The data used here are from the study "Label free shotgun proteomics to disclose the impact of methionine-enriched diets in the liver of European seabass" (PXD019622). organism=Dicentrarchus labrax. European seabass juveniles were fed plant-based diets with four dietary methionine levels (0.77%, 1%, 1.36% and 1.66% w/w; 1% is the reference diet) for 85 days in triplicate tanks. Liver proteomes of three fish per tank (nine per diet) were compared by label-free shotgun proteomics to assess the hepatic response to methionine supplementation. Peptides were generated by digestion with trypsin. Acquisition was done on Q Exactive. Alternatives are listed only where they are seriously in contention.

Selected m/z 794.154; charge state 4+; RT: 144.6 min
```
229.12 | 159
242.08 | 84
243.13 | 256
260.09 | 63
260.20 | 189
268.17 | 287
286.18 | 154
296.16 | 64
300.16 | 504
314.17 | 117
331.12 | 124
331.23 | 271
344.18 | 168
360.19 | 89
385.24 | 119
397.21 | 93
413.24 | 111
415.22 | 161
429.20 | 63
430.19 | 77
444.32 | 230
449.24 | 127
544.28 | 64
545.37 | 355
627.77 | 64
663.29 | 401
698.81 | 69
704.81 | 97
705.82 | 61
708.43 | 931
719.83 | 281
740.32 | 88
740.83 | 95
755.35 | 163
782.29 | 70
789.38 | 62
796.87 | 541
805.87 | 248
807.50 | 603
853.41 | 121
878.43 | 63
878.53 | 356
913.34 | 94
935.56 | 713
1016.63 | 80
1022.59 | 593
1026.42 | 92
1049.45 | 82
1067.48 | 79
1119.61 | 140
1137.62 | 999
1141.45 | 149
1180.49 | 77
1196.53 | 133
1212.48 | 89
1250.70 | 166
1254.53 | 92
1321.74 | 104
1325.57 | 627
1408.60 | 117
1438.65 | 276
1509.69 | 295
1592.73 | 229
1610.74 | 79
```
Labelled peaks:
260.20  y2 +LK
331.23  y3 +A
444.32  y4 +L
545.37  y5 +T
708.43  y6 +Y
807.50  y7 +V
878.53  y8 +A
935.56  y9 +G
1022.59  y10 +S
1137.62  y11 +D
1250.70  y12 +I
1321.74  y13 +A
300.16  b3 +LAD
413.24  b4 +L
544.28  b5 +M
1067.48  b9
1196.53  b10 +E
1325.57  b11 +E
663.29  b11²⁺
1438.65  b12 +L
719.83  b12²⁺
1509.69  b13 +A
755.35  b13²⁺
1610.74  b14 +T
805.87  b14²⁺
1119.61  y11-H2O
1592.73  b14-H2O
796.87  b14-H2O²⁺
853.41  b15-H2O²⁺
385.24  a4
229.12  DL internal
242.08  DSG-H2O internal
243.13  EL internal
260.09  DSG internal
268.17  LAT-H2O internal
286.18  LAT internal
296.16  ELA-H2O internal
314.17  ELA internal
331.12  DSGA internal
344.18  TIE internal
415.22  ELAT internal
429.20  EAID internal
449.24  YTLA internal
Best match: LADLMEEHQEELATIEAIDSGAVYTLALK
Est. probability: 0.99
Modifications: none
Chemical formula: C139H225N33O49S
Explained intensity: 87%
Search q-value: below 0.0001
Source protein: formyltetrahydrofolate dehydrogenase (aldh1l1, A0A8C4HCS5)
Location: 531-559